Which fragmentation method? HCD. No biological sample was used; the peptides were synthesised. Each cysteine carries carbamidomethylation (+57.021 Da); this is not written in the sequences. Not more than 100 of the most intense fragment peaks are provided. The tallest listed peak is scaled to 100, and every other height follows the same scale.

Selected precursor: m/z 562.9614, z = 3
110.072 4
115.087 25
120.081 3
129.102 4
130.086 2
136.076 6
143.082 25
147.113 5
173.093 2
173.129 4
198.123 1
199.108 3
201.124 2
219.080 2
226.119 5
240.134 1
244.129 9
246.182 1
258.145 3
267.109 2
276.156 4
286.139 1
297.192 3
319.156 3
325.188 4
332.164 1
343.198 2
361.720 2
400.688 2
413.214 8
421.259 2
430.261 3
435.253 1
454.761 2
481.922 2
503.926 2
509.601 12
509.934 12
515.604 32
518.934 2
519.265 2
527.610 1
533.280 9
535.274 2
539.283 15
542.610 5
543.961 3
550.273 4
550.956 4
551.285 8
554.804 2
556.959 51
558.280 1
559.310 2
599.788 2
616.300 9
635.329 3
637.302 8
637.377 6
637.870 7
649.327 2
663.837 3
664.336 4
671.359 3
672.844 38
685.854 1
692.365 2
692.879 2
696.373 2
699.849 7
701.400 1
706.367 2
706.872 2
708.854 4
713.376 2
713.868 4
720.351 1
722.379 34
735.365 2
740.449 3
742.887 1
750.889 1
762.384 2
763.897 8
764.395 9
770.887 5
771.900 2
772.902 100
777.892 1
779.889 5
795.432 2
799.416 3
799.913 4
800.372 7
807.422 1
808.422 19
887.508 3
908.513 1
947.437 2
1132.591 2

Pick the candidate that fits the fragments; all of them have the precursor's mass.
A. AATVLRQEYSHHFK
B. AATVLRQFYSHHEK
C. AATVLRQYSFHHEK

Choose B, AATVLRQFYSHHEK. b and y ions that find a matching peak: 13 for A, 21 for B and 16 for C.

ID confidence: confident
Assigned peaks: 110.07 H immonium, 115.09 a2, 120.08 F immonium, 129.10 y1-H2O, 130.09 y1-NH3, 136.08 Y immonium, 143.08 b2, 147.11 y1, 173.09 internal AT, 173.13 internal TV-CO, 201.12 internal TV, 226.12 b3-H2O, 244.13 b3, 258.15 y2-H2O, 267.11 internal HE, 276.16 y2, 319.16 y5 2+, 325.19 b4-H2O, 343.20 b4, 361.72 b7-H2O 2+, 400.69 y6 2+, 413.21 y3, 435.25 b8-H2O 2+, 481.92 y11 3+, 515.60 y12 3+, 539.28 y13 3+, 550.27 y4, 556.96 p-H2O 3+, 616.30 y9 2+, 637.30 y5, 663.84 y10-H2O 2+, 664.34 y10-NH3 2+, 672.84 y10 2+, 706.37 b12 2+, 706.87 b12 2+ isotope, 713.38 y11-H2O 2+, 713.87 y11-NH3 2+, 722.38 y11 2+, 740.45 b7, 763.90 y12-H2O 2+, 764.40 y12-NH3 2+, 770.89 b13 2+, 772.90 y12 2+, 799.42 y13-H2O 2+, 799.91 y13-NH3 2+, 800.37 y6, 808.42 y13 2+, 887.51 b8, 947.44 y7